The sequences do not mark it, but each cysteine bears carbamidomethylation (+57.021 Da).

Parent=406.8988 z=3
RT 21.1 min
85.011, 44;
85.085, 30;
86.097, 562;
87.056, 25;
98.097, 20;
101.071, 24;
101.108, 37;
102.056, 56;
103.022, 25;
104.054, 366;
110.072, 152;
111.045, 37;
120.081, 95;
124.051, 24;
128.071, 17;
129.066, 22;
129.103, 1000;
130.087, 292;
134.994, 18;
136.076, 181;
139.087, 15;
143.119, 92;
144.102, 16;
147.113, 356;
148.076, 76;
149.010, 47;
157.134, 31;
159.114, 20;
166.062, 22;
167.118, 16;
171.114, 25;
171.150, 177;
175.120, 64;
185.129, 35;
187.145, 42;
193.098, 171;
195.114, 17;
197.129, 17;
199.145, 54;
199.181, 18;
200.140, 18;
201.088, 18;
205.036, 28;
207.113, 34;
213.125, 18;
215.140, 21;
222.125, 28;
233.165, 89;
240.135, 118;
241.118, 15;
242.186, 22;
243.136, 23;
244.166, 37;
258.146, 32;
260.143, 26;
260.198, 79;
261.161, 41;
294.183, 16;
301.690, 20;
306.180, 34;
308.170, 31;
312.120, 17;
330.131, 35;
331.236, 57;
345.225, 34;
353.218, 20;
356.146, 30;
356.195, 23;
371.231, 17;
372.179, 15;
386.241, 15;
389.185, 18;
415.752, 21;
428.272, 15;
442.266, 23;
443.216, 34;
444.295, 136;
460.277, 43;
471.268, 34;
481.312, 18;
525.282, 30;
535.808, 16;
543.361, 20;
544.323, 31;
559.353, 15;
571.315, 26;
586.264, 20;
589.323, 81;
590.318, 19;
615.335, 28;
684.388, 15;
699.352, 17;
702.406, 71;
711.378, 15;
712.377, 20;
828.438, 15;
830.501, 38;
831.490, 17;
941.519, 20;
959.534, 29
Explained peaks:
129.103	y1-H2O
86.097	imm. L/I
104.054	imm. M
147.113	y1
130.087	y1-NH3
589.323	y5
260.198	y2
702.406	y6
331.236	y3
102.056	imm. E
460.277	y4
830.501	y7
101.108	imm. K
330.131	EEA internal
443.216	IEEA internal
471.268	y8-H2O^2
544.323	y9^2
959.534	y8
571.315	y5-H2O
260.143	b2
442.266	y4-H2O
242.186	y2-H2O
415.752	y7^2
353.218	EKI-H2O internal
389.185	b3
312.120	EEA-H2O internal
371.231	EKI internal
535.808	y9-NH3^2
386.241	KEK internal
372.179	IEE internal
684.388	y6-H2O
Best match: MKEKIEEALK
Certainty: 0.99
Modifications: none
Theoretical neutral mass: 1217.6690 Da
Matched intensity: 55%
Bonds covered: 9 of 9
Observed mass: 1217.675 Da

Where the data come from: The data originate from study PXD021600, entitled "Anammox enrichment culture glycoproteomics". The study covers Candidatus Kuenenia stuttgartensis and Candidatus Brocadia sapporoensis. Sample conditions: material: enrichment culture biomass. The digesting enzyme was trypsin. MS/MS on Q Exactive, fragmentation by HCD.